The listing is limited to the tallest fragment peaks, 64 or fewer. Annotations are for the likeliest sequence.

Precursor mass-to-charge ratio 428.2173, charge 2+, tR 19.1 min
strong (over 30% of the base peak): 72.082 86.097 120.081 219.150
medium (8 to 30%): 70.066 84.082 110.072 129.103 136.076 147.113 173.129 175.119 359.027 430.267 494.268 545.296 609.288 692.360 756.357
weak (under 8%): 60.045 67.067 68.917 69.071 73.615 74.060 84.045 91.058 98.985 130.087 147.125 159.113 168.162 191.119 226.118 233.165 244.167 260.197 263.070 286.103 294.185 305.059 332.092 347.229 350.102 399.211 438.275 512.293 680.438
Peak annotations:
147.113  y1 +K
260.197  y2 +I
347.229  y3 +S
494.268  y4 +M(+15.99)
609.288  y5 +D
756.357  y6 +F
129.103  y1-H2O
130.087  y1-NH3
430.267  y4-CH4SO
545.296  y5-CH4SO
692.360  y6-CH4SO
219.150  a2
263.070  int. DM(+15.99)
332.092  int. DM(+15.99)S-H2O
350.102  int. DM(+15.99)S
60.045  immonium S
72.082  immonium V
84.082  immonium K-NH3
86.097  immonium L/I
120.081  immonium F
Candidate sequences:
1. VFDM(+15.99)SIK	0.99
Chemical formula: C38H62N8O12S; Calculated mass: 854.4208 Da; Mass error: -0.9 ppm; Matched intensity: 78%; Backbone bonds with an ion: 6 of 6; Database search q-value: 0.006; Neutral mass: 854.420 Da

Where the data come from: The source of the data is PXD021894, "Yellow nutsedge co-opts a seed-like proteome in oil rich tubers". Sample details: organism: Cyperus esculentus var. sativus. Protease for the digest: trypsin. Setup: Q Exactive HF, HCD.